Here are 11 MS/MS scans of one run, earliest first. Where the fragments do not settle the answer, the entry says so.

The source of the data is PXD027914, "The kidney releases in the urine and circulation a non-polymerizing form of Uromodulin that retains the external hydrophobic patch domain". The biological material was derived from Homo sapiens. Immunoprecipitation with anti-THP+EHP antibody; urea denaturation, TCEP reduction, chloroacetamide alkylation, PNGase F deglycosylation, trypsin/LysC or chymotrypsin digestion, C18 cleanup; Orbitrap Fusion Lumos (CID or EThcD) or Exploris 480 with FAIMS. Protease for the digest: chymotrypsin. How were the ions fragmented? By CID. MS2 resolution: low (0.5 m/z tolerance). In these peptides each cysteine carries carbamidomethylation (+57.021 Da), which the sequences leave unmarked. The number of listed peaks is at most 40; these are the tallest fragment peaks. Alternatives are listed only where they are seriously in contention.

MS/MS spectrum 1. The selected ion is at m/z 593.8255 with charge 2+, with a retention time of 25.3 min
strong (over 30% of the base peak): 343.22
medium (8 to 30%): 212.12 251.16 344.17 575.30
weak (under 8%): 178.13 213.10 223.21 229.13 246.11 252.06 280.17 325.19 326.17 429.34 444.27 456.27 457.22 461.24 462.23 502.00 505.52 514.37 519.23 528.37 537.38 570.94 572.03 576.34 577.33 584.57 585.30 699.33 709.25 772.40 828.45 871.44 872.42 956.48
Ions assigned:
y7: 772.40
y8(2+): 444.27
y9(2+): 502.00
b6: 699.33
b7: 828.45
b9: 956.48
Peptide: ALDDRKEGAVL
Estimated confidence: highly likely, 90%
Modified residues: none | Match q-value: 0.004 | Order not fixed by the main ion series: A1-L2, R5-K6, G8-A9, V10-L11

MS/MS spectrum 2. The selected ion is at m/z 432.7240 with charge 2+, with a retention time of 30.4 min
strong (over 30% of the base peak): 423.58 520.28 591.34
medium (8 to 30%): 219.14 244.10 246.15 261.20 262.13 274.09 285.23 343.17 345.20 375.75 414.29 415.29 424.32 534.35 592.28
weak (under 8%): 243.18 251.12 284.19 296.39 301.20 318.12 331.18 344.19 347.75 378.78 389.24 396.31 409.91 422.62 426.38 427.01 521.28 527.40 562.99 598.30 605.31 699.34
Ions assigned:
y4: 520.28
y5: 591.34
b2: 274.09
b3: 345.20
b5: 598.30
b6: 699.34
a2: 246.15
precursor-18(2+): 423.58
y4 M+1: 521.28
y5 M+1: 592.28
Peptide: CLAPRTF
Estimated confidence: almost certain, 99%
Modified residues: only the fixed ones | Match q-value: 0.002 | Order not fixed by the main ion series: C1-L2, P4-R5

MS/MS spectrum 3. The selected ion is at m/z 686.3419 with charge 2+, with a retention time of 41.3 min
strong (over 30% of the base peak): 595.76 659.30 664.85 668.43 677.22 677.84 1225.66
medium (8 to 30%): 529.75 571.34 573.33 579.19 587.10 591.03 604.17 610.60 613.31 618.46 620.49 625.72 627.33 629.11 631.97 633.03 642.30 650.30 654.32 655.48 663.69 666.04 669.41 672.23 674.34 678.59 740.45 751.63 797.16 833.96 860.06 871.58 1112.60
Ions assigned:
y5: 631.97
y7: 833.96
precursor-18(2+): 677.22
Peptide: LVPNNTTDQELQ
Estimated confidence: less likely, 35%
Other possibilities: GCQAMGVPLPTLQ (less likely, 20%)
Different peptides fit this precursor.

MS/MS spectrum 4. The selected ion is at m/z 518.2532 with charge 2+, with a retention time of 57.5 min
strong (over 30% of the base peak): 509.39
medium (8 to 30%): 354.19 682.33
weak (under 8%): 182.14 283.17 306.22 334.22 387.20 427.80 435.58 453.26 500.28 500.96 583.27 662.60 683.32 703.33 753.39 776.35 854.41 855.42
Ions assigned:
y1: 182.14
y2: 283.17
y3: 354.19
b5: 583.27
b6: 682.33
b7: 753.39
b8: 854.41
y7-18: 776.35
precursor-18(2+): 509.39
b6 M+1: 683.32
b8 M+1: 855.42
Peptide: LQPEDVATY
Estimated confidence: almost certain, 99%
Modified residues: none | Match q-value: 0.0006 | Order not fixed by the main ion series: L1-D5

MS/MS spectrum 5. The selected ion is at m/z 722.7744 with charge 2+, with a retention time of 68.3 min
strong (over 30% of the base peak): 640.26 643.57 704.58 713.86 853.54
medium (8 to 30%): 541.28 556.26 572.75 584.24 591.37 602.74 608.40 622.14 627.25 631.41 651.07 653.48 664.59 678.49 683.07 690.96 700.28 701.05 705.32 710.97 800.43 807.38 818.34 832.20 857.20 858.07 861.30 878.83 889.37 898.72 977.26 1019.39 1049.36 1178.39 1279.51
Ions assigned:
y4: 556.26
y5: 627.25
y7: 861.30
y9: 1019.39
b5: 584.24
b7: 818.34
b8: 889.37
b9: 1049.36
b10: 1178.39
b11: 1279.51
precursor-18(2+): 713.86
Peptide: FYN(+0.98)GTSM(+15.99)ACETF
Estimated confidence: highly likely, 90%
Modified residues: deamidation on N3 and oxidation on M7 | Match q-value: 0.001 | Order not fixed by the main ion series: F1-N3, G4-T5, S6-M7

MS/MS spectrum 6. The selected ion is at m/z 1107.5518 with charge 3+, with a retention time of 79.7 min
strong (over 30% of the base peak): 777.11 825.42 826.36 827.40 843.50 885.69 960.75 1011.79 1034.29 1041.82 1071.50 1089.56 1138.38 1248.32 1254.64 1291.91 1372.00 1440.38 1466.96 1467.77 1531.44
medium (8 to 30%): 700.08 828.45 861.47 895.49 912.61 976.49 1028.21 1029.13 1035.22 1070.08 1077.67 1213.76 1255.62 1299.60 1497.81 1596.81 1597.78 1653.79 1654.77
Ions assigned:
y10: 1077.67
y15: 1653.79
y17(2+): 912.61
y19(2+): 1011.79
y23(2+): 1213.76
y25(2+): 1291.91
y25(3+): 861.47
y26(2+): 1372.00
y27(2+): 1440.38
y27(3+): 960.75
y30(3+): 1041.82
b9: 895.49
b13: 1299.60
b14(2+): 700.08
b15: 1497.81
b29(2+): 1466.96
b30(2+): 1531.44
y14 or b16: 1596.81
y15 M+1: 1654.77
Peptide: VVTAAHCGVTTSDVVVAGEFDQGSSSEKIQ(+0.98)KL
Estimated confidence: more likely than not, 65%
Other possibilities: VVTAAHCGVTTSDVVVAGEFDQ(+0.98)GSSSEKIQKL (less likely, 15%)
Localization is not certain.

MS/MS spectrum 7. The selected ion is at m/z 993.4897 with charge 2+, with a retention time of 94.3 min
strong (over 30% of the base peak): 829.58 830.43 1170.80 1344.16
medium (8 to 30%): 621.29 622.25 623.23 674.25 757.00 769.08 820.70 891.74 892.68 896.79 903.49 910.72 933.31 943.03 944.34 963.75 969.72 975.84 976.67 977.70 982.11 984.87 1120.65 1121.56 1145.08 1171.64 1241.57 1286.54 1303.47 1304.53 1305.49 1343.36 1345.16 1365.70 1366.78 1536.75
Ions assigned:
y5: 621.29
b9: 963.75
b13: 1365.70
y12-18: 1303.47
y12-18 M+1: 1304.53
Peptide: LRAQPVQVAEGSEPDGFW
Estimated confidence: about even, 60%

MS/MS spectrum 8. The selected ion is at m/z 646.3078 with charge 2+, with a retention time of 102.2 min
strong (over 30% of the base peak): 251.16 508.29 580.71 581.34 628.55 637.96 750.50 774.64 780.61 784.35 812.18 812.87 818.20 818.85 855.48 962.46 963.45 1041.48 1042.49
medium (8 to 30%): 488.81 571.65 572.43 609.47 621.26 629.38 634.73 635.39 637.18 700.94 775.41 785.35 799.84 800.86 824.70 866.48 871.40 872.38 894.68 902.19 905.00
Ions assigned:
y2: 251.16
y5: 508.29
y6: 621.26
y9: 962.46
b7: 784.35
b8: 871.40
b10: 1041.48
precursor-18(2+): 637.18
b7 M+1: 785.35
Peptide: SLEPEDLSAVTM
Estimated confidence: highly likely, 85%
Modified residues: none | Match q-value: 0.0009 | Order not fixed by the main ion series: S1-E3, P4-D6, A9-V10, T11-M12

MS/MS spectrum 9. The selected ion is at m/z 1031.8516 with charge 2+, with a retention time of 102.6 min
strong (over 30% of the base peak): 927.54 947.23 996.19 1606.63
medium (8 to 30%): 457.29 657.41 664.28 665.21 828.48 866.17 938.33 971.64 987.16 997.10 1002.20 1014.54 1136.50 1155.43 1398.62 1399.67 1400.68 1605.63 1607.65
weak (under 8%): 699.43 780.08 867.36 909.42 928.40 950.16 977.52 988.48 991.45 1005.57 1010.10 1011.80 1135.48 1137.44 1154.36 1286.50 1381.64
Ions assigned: -
Peptide: unknown

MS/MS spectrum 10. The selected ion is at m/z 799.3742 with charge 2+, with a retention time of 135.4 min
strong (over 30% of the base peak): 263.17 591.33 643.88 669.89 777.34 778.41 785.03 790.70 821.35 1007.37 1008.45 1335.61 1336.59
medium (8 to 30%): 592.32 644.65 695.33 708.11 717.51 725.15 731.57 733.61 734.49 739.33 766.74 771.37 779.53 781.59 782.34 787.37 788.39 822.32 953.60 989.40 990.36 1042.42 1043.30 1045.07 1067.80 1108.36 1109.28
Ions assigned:
y2: 263.17
y5: 591.33
y7: 777.34
b7: 821.35
b9: 1007.37
b10: 1108.36
b12: 1335.61
b9-18: 989.40
precursor-18(2+): 790.70
y5 M+1: 592.32
b7 M+1: 822.32
b9 M+1: 1008.45
b12 M+1: 1336.59
Peptide: SDIQDN(+0.98)FSVTQVPF
Estimated confidence: more likely than not, 70%
Other possibilities: SDIQ(+0.98)DNFSVTQVPF (less likely, 15%)
Localization is not certain.

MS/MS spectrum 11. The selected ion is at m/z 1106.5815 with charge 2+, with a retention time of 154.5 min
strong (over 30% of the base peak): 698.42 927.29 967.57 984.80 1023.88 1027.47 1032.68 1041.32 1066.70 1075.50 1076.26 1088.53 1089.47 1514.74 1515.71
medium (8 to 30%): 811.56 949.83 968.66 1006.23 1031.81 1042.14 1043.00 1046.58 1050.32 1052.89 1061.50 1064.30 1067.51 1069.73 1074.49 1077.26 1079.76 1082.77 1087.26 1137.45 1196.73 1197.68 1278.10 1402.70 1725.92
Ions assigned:
y6: 698.42
y7: 811.56
y8: 967.57
y10: 1196.73
y18(2+): 1006.23
b14: 1514.74
b17(2+): 927.29
b18(2+): 984.80
b19(2+): 1041.32
y8 M+1: 968.66
y10 M+1: 1197.68
b14 M+1: 1515.71
Peptide: NSIGSDIDN(+0.98)VTQRLPIQDIL
Estimated confidence: more likely than not, 70%
Other possibilities: NSIGSDIDNVTQ(+0.98)RLPIQDIL (less likely, 10%); N(+0.98)SIGSDIDNVTQRLPIQDIL (less likely, 5%)
Localization is not certain.